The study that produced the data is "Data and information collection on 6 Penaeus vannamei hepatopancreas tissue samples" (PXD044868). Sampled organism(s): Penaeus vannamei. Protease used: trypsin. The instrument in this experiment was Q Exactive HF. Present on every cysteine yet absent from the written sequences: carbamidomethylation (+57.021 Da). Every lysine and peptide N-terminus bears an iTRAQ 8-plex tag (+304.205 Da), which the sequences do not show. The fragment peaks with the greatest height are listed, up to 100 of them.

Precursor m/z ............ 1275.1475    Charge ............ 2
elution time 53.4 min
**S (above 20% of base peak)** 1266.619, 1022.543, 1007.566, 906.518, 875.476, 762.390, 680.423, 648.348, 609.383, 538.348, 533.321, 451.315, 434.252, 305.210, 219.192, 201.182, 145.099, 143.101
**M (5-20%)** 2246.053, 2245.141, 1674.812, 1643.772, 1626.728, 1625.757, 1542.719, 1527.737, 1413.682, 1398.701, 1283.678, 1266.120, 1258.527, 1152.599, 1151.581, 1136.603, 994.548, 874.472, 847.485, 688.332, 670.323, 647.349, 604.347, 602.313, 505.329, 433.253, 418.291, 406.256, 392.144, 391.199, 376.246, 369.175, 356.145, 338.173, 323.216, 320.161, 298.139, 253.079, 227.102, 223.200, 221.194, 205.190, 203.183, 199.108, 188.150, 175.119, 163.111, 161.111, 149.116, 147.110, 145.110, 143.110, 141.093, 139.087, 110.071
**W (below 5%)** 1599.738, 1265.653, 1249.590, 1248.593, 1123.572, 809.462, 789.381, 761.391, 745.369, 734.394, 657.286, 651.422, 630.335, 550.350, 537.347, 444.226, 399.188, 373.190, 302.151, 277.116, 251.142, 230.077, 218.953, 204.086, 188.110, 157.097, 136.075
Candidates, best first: {"EVDNLFEDFETPEAASK": 0.99}
Mods: only the fixed ones; Formula: C99[13C]14H173N25[15N]2O39; Monoisotopic mass: 2548.2794 Da; Explained intensity: 61%; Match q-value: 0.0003; From protein: procollagen-proline 4-dioxygenase (C7M84_002584, A0A3R7PVX0); Protein's organism: Penaeus vannamei; Order not fixed by the main ion series: none
Peaks accounted for:
434.25 b1
648.35 b3
906.52 y6
762.39 b4
451.32 y1
875.48 b5
1266.62 b8
538.35 y2
533.32 b2
305.21 whole tag
1022.54 b6
609.38 y3
680.42 y4
1007.57 y7
847.49 a5
1151.58 b7
1542.72 b10
1283.68 y9
227.10 internal-PE
298.14 internal-PEA
406.26 a1
1413.68 b9
505.33 a2
1625.76 b11-H2O
1398.70 y10
1643.77 b11
1674.81 y12
994.55 a6
369.18 internal-PEAA
392.14 internal-FED
1626.73 b11-NH3
1527.74 y11
1136.60 y8
199.11 internal-TP
745.37 b4-NH3
1249.59 b8-NH3
809.46 y5
630.34 b3-H2O
399.19 internal-TPEA
734.39 a4
1248.59 b8-H2O
277.12 internal-FE
1265.65 y9-H2O
230.08 internal-DN